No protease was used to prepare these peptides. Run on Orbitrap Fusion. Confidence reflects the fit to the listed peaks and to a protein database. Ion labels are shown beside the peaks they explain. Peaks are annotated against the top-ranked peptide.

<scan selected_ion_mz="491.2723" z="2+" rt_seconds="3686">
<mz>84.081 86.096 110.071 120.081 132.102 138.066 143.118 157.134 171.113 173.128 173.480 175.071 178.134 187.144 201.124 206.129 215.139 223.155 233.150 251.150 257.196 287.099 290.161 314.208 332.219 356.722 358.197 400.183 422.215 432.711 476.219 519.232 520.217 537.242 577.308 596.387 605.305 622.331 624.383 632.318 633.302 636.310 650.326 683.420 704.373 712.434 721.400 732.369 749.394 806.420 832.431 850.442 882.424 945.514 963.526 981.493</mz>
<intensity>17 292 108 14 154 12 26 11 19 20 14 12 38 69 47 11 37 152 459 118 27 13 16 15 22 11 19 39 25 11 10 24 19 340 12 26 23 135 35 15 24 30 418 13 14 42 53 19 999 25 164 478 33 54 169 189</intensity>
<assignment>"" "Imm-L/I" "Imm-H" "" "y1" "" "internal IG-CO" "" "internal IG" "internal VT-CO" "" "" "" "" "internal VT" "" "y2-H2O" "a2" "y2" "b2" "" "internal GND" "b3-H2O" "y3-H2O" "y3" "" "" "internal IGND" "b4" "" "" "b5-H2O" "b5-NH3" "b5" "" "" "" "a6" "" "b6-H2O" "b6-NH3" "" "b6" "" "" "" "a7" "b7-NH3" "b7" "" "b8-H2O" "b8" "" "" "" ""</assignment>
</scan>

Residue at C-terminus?
Leucine or isoleucine (L/I).

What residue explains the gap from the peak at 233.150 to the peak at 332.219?
Here the gap is 99.069, a match for valine (V) with its residue mass of 99.068.

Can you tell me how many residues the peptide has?
9 residues.

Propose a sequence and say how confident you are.
1. HIGNDIVTI, probability 99%